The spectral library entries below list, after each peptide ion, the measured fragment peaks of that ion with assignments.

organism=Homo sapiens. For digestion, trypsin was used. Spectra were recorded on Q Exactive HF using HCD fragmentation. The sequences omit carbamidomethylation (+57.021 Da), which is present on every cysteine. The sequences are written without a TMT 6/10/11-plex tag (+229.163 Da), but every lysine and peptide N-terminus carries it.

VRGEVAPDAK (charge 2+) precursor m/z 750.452
110.0716 12
115.0869 2
117.0633 3
138.0550 2
149.5280 4
155.0815 4
155.1259 10
173.1496 11
175.1189 3
186.1529 7
195.0876 2
212.1030 2
213.0870 3 PD internal
222.1570 2
226.1186 2
229.1668 2
230.1702 66 cleaved tag
230.1764 7
248.1805 2
284.1241 3 APD internal
293.1941 4
301.2071 2
301.2435 10 a1
309.1550 2
329.2383 10 b1
346.2648 2
376.2755 18 y1
438.1980 2
443.3177 13
447.3126 73 y2
463.3074 5
468.3127 5 b2-NH3
485.3398 7 b2
505.2736 5
525.3348 2 b3-NH3
526.7615 3
527.2983 7 b8 2+
534.3455 6
542.3619 2 b3
562.2847 6
576.3117 2
586.3350 2 y9 2+
605.3282 2
626.3823 6
629.3817 2
633.3230 10
643.4077 7 a4
649.3719 3
654.3771 23 b4-NH3
659.3923 24 y4
664.3798 3
671.4036 13 b4
673.3920 8
708.3314 2
725.4502 5
728.4493 2
729.4393 3
730.4292 7 y5
741.4443 3 p-H2O 2+
741.9373 32 p-NH3 2+
742.4773 4 a5
753.4448 16 b5-NH3
770.4725 4 b5
799.4868 2
813.5143 7 a6
817.4616 2
824.4824 22 b6-NH3
829.4984 4 y6
830.4392 3
841.5093 8 b6
858.4332 8
861.4420 2
874.4839 3
899.4704 5
955.5884 5
956.5748 2
971.5363 2
981.6039 13
1009.5991 2
1015.5620 7 y8
1036.5619 16 b8-NH3
1053.5886 80 b8
1107.5983 2 b9-NH3
1124.6217 3 b9
1125.6112 3
1142.6370 16
1154.6370 3 y9-NH3
1173.6345 3
1191.6556 3
1270.7327 4
1285.7432 5
1303.7518 2
1309.7424 2
1310.7280 4
1327.7545 17
1328.7509 24
1341.7699 2
1342.7703 2
1344.7742 3
1345.7758 100
Certainty: near certain, 99%